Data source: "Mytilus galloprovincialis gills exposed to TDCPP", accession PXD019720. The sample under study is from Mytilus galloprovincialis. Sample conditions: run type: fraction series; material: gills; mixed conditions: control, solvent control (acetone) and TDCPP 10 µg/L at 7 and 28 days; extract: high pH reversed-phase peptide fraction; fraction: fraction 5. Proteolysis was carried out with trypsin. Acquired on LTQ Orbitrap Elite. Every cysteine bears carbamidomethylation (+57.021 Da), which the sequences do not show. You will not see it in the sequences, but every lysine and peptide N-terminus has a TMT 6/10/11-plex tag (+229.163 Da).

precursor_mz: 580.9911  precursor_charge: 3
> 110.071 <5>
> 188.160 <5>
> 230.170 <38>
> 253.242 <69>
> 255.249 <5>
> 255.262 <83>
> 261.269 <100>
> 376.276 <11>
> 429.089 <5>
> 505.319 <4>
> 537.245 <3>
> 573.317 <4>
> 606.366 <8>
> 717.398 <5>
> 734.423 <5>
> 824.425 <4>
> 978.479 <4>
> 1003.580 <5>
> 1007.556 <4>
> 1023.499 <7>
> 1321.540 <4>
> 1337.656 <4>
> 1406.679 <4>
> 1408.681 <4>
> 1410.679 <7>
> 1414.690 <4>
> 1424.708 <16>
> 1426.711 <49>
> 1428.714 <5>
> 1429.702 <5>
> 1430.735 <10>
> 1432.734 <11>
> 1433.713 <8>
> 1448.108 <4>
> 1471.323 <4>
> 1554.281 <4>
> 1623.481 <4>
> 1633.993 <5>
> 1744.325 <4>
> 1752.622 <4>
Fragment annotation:
ion	m/z
y(1) +K	376.276
y(2) +E	505.319
y(3) +T	606.366
y(4) +Q	734.423
y(6) +CE	1023.499
y(4)-NH3	717.398
cleaved tag	230.170
Best candidate: MKCEQTEK [highly likely, 90%]
Molecular formula: C65[13C]12H132N15[15N]3O22S2
Monoisotopic mass: 1739.9519 Da
Mass error: -0.2 ppm
Cleavages seen: 5 of 7
Neutral mass: 1739.951 Da
Order not shown by the fragments: M1-K2, C3-E4